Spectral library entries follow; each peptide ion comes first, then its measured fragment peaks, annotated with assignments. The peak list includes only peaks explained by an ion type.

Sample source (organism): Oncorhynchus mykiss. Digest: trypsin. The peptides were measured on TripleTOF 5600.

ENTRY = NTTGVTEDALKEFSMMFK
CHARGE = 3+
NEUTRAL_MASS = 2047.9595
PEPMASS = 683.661
ProductMz | Abund | ion
:-: | :-: | :-:
917.444 | 9999 | y16++
299.139 | 9979 | b3-H2O
866.927 | 7958 | y15++
1576.740 | 6157 | y13
919.400 | 5497 | y7
216.097 | 4868 | b2
643.294 | 3820 | y5
1047.500 | 3586 | y8
294.183 | 2900 | y2
1346.661 | 2019 | y11
1160.588 | 1793 | y9
677.664 | 1538 | parent-H2O+++
902.393 | 1538 | y7-NH3
346.127 | 1527 | internal TED
425.221 | 1527 | y3
556.259 | 1514 | y4
838.404 | 1276 | y14++
387.179 | 1261 | y6-NH3++
1475.685 | 1261 | y12
235.109 | 1009 | internal FS
366.150 | 1009 | internal FSM
Chance of being right: 0.99

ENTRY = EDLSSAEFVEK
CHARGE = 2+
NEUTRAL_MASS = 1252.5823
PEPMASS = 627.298
ProductMz | Abund | ion
:-: | :-: | :-:
896.440 | 9999 | y8
809.401 | 8700 | y7
722.373 | 5298 | y6
245.073 | 3094 | b2
651.332 | 2773 | y5
227.070 | 2160 | b2-H2O
1009.531 | 2160 | y9
201.123 | 1853 | internal LS
258.145 | 1548 | y2-H2O
522.292 | 1258 | y4
276.157 | 1241 | y2
358.159 | 1226 | b3
217.080 | 1226 | a2
348.154 | 1226 | internal AEF
791.383 | 934 | y7-H2O
375.219 | 919 | y3
1107.495 | 628 | b10
Chance of being right: 0.99

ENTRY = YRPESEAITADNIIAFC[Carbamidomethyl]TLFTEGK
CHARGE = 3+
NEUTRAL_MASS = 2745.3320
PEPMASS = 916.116
ProductMz | Abund | ion
:-: | :-: | :-:
1173.562 | 9999 | y10
1347.615 | 8334 | b12
946.464 | 8022 | b8
833.378 | 6635 | b7
1102.524 | 4577 | y9
1286.649 | 4497 | y11
1233.586 | 4145 | b11
581.285 | 3896 | y5
795.420 | 3598 | y7
730.849 | 3025 | b13++
1029.494 | 3025 | b9-H2O
515.258 | 2467 | b9-H2O++
762.347 | 2467 | b6
955.461 | 2209 | y8
1047.530 | 2207 | b9
301.116 | 1921 | internal ADN
434.222 | 1921 | y4
694.385 | 1908 | y6
1460.680 | 1649 | b13
514.210 | 1376 | internal PESEA
320.170 | 1362 | b2
1101.518 | 1362 | b10-NH3
1399.709 | 1103 | y12
288.121 | 1091 | internal SEA
230.078 | 1090 | internal DN
308.105 | 1090 | internal FC[Carbamidomethyl]
Chance of being right: 0.99

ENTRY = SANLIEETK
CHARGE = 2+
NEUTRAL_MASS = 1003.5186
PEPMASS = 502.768
ProductMz | Abund | ion
:-: | :-: | :-:
619.327 | 9999 | y5
846.456 | 9218 | y7
506.246 | 7011 | y4
732.414 | 4421 | y6
273.120 | 2993 | b3
829.433 | 2981 | y7-NH3
386.205 | 2756 | b4
248.161 | 2090 | y2
488.240 | 1936 | y4-H2O
228.135 | 1421 | internal NL
493.769 | 892 | parent-H2O++
494.251 | 777 | parent-NH3++
230.150 | 764 | y2-H2O
377.204 | 682 | y3
Chance of being right: 0.99